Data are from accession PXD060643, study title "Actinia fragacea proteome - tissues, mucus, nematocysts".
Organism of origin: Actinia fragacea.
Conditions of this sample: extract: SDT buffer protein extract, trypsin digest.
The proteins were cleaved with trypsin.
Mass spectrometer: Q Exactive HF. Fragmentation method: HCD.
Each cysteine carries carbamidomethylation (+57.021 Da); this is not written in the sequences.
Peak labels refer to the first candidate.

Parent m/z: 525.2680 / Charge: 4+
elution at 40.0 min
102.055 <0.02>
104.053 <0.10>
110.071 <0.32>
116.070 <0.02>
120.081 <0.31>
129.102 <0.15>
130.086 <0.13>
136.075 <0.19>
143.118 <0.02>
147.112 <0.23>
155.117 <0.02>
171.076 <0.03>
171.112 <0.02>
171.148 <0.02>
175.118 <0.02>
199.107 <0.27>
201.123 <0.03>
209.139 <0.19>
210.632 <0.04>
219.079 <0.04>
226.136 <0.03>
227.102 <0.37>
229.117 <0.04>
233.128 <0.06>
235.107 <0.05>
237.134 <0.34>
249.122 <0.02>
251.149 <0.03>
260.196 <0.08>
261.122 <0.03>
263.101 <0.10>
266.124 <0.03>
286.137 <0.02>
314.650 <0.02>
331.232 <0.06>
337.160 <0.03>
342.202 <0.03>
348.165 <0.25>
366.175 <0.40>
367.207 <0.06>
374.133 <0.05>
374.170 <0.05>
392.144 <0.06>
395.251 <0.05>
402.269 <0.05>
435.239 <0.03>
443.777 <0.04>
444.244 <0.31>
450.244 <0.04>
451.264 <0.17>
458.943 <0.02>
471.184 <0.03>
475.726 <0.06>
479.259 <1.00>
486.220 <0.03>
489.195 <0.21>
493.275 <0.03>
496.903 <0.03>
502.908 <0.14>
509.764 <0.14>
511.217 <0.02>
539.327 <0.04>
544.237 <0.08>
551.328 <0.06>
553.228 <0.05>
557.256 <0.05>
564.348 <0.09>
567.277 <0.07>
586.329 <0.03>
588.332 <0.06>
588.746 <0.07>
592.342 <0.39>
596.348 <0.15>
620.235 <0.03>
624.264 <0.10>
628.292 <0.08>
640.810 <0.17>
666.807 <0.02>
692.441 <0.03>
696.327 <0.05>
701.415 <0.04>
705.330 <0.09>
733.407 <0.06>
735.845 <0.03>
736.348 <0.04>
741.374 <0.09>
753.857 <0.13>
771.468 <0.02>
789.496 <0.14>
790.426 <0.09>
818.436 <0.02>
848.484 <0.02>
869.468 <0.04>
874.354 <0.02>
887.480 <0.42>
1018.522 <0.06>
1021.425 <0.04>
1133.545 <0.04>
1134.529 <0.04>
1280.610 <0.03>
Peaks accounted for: {"y1 +K": 147.112, "y2 +I": 260.196, "y3 +A": 331.232, "y4 +A": 402.269, "y5 +H": 539.327, "y6 +G": 596.348, "y7 +H": 733.407, "y7^2+": 367.207, "y8 +G": 790.426, "y9 +P": 887.480, "y9^2+": 444.244, "y10 +M": 1018.522, "y10^2+": 509.764, "y11 +D": 1133.545, "y11^2+": 567.277, "y12 +F": 1280.610, "y12^2+": 640.810, "y13^2+ +E": 705.330, "y14^2+ +P": 753.857, "y14^3+": 502.908, "b2 +HV": 237.134, "b3 +E": 366.175, "b4 +I": 479.259, "b5 +I": 592.342, "b7 +PE": 818.436, "y1-H2O": 129.102, "y1-NH3": 130.086, "y13-H2O^2+": 696.327, "b3-H2O": 348.165, "a2": 209.139, "a4": 451.264, "a5": 564.348, "int. PE-CO": 199.107, "int. VE-CO": 201.123, "int. PE": 227.102, "int. VE": 229.117, "int. FD-CO": 235.107, "int. FD": 263.101, "int. GHA": 266.124, "int. GHAA": 337.160, "int. VEI": 342.202, "int. EFD-H2O": 374.133, "int. PEF": 374.170, "int. EFD": 392.144, "int. PGHGH": 486.220, "int. PEFD": 489.195, "int. PGHGHA": 557.256, "int. PEFDM": 620.235, "Imm-E": 102.055, "Imm-M": 104.053, "Imm-H": 110.071, "Imm-F": 120.081}
Peptide matches:
  HVEIIPEFDMPGHGHAAIK	secure
Modifications: none
Intensity explained: 79%
Bonds covered: 17 of 18
Observed mass: 2097.043 Da
Order not shown by the fragments: H1-V2